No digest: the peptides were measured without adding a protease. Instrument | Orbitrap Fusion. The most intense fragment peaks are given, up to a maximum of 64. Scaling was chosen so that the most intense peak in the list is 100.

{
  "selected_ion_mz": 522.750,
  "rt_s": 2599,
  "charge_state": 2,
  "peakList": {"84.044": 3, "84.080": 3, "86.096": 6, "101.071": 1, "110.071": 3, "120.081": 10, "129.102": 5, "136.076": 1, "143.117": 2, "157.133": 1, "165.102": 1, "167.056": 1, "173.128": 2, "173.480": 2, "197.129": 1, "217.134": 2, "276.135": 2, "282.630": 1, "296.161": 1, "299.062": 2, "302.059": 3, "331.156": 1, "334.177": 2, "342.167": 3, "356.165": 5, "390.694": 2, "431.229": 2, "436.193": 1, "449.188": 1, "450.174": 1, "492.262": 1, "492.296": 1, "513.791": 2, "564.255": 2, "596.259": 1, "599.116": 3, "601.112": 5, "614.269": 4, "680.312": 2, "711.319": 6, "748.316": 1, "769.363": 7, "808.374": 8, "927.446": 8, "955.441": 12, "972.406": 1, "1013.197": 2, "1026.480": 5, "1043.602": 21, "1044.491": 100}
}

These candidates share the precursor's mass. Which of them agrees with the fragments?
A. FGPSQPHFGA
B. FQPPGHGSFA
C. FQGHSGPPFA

(C)
b and y ions with a match: 1 for A, 4 for B and 9 for C.

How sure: 99%
Peak labels:
334.177,y3
431.229,y4
769.363,y8
276.135,b2
614.269,b6
711.319,b7
356.165,b7^2
808.374,b8
955.441,b9
596.259,b6-H2O
927.446,a9
1044.491,precursor
84.044,Q-NH3 immonium
101.071,Q immonium
110.071,H immonium
120.081,F immonium